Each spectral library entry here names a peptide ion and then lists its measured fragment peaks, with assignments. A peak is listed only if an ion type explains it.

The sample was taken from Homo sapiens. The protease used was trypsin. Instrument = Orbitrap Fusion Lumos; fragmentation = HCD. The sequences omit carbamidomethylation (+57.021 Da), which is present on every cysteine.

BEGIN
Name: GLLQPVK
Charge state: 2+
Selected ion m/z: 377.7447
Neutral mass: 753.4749
|Ion m/z|height %|label|
|-----|-----|-----|
|101.07|3|Imm-Q|
|129.10|13|y1-18|
|130.09|11|y1-17|
|143.12|100|a2|
|147.11|30|y1|
|169.13|11|int(PV-28)|
|171.11|20|b2|
|197.13|14|int(PV)|
|242.15|17|int(LQ)|
|246.18|7|y2|
|284.20|3|b3|
|325.19|1|int(QPV)|
|325.22|2|y3-18|
|339.20|1|int(LQP)|
|343.23|61|y3|
|453.28|7|y4-18|
|454.27|14|y4-17|
|471.29|3|y4|
|584.38|20|y5|
END
Confidence: almost certain, 99%

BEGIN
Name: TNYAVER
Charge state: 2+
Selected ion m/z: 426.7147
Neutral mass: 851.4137
|Ion m/z|height %|label|
|-----|-----|-----|
|102.06|14|Imm-E|
|112.09|11|Imm-R-17|
|136.08|48|Imm-Y|
|143.12|7|int(AV-28)|
|157.11|3|y1-18|
|158.09|13|y1-17|
|171.11|7|int(AV)|
|175.12|100|y1|
|188.10|15|a2|
|198.09|13|b2-18|
|199.07|26|b2-17|
|201.12|7|int(VE-28)|
|207.11|8|int(YA-28)|
|216.10|92|b2|
|229.12|8|int(VE)|
|235.11|12|int(YA)|
|250.12|11|int(NY-28)|
|278.11|5|int(NY)|
|286.15|3|y2-18|
|287.14|15|y2-17|
|304.16|23|y2|
|334.18|3|int(YAV)|
|361.15|5|b3-18|
|362.13|8|b3-17|
|379.16|5|b3|
|386.21|7|y3-17|
|403.23|73|y3|
|433.17|3|b4-17|
|457.24|4|y4-17|
|474.27|83|y4|
|620.30|4|y5-17|
|637.33|100|y5|
|734.35|19|y6-17|
|751.38|11|y6|
END
Confidence: almost certain, 99%

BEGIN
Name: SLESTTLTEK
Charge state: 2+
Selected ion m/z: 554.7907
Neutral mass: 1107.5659
|Ion m/z|height %|label|
|-----|-----|-----|
|102.06|4|Imm-E|
|129.10|11|y1-18|
|130.09|2|y1-17|
|147.11|5|y1|
|173.13|100|a2|
|201.12|24|b2|
|215.14|4|int(TL)|
|243.13|1|int(LE)|
|258.14|2|y2-18|
|276.16|2|y2|
|330.17|2|b3|
|377.20|10|y3|
|490.29|4|y4|
|591.34|4|y5|
|692.38|4|y6|
|779.41|11|y7|
|890.44|5|y8-18|
|908.46|15|y8|
END
Confidence: almost certain, 99%